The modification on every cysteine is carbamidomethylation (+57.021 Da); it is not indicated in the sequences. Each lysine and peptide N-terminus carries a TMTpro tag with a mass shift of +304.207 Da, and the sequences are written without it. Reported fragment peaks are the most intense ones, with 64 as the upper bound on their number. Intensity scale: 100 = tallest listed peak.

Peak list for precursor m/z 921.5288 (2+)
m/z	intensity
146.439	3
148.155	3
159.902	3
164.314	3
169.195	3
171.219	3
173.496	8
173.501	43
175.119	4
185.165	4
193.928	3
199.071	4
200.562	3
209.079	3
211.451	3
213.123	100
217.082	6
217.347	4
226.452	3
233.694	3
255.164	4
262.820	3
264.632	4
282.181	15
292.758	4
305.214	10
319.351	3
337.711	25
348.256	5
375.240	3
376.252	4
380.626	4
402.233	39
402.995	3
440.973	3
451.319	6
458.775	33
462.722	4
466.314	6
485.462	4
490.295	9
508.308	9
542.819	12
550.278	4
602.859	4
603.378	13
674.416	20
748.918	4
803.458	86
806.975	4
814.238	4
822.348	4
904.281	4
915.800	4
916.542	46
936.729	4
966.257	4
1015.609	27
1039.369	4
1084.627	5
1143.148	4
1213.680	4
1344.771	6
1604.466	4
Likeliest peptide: ANLAELVSELVSVPP, 99%
PTMs: only the fixed ones
Chemical formula: C77[13C]7H141N17[15N]2O26
Monoisotopic mass: 1841.0471 Da
Matched intensity: 50%
From protein: Solute carrier family 41 member 3 (Slc41a3, Q3SWT5)
Position in protein: 448-462
Observed mass: 1841.043 Da
Order not shown by the fragments: S8-L10, V11-V13
Fragment annotation:
y2+ 213.123
b5+ 803.458
b6+ 916.542
b7+ 1015.609
b4+ 674.416
b3+ 603.378
cleaved tag 305.214
b2+ 490.295
internal SE 217.082
b10+ 1344.771
b8-H2O+ 1084.627
a1+ 348.256
b1+ 376.252
b9-H2O+ 1213.680
internal SE-H2O 199.071

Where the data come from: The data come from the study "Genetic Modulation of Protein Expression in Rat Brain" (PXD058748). Species: Rattus norvegicus. Experimental condition: material: whole brain. The peptides result from digestion with trypsin. Precursors were fragmented using HCD; instrument: Orbitrap Fusion.